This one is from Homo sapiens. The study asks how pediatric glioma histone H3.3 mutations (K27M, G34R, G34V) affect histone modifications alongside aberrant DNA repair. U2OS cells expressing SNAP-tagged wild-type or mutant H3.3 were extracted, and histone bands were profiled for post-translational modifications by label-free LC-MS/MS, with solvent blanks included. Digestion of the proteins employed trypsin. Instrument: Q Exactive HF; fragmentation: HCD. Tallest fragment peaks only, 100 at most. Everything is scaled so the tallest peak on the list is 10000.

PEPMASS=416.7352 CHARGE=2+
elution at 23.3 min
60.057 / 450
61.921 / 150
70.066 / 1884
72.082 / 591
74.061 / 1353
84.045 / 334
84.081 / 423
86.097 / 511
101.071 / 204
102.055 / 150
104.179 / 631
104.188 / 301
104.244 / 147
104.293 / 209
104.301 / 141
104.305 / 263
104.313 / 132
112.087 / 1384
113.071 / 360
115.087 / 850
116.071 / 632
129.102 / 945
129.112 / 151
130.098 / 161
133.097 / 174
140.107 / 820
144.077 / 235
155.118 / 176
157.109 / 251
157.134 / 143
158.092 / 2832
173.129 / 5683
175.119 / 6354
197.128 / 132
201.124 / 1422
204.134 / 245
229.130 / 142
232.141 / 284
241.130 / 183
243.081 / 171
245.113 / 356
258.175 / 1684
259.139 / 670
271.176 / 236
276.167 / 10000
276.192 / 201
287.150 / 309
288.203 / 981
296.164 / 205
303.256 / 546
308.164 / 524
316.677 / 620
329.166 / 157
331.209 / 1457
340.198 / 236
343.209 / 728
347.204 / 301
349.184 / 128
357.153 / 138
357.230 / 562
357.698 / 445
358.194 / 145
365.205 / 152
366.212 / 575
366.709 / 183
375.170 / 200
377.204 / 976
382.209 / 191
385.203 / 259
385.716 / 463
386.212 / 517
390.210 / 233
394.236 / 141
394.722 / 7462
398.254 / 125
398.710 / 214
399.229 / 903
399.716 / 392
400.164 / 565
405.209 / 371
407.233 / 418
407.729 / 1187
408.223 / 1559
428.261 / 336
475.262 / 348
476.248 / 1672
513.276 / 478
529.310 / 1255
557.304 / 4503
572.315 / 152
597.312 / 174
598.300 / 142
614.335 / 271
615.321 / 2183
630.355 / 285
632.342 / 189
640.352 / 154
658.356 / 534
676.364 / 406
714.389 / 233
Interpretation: TVRAETR [0.99]
PTMs: none; Formula: C33H61N13O12; Monoisotopic mass: 831.4563 Da; Mass error: -0.5 ppm; Intensity explained: 58%; Backbone bonds with an ion: 6 of 6; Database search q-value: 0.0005; Protein: B-cell CLL/lymphoma 7 protein family member C (BCL7C, Q8WUZ0); Precursor neutral mass: 831.456 Da
Peak annotations: {"72.082": "imm V", "74.061": "a1", "84.045": "imm E-H2O", "102.055": "imm E", "112.087": "imm R-NH3", "129.112": "imm R", "157.109": "y1-H2O", "158.092": "y1-NH3", "173.129": "a2", "175.119": "y1", "201.124": "b2", "259.139": "y2-NH3", "276.167": "y2", "308.164": "y5-NH3²⁺", "316.677": "y5²⁺", "340.198": "b3-NH3", "357.698": "y6-NH3²⁺", "366.212": "y6²⁺", "405.209": "y3", "407.729": "prec-H2O²⁺", "408.223": "prec-NH3²⁺", "428.261": "b4", "476.248": "y4", "529.310": "a5", "557.304": "b5", "614.335": "y5-H2O", "615.321": "y5-NH3", "630.355": "a6", "632.342": "y5", "658.356": "b6", "714.389": "y6-NH3"}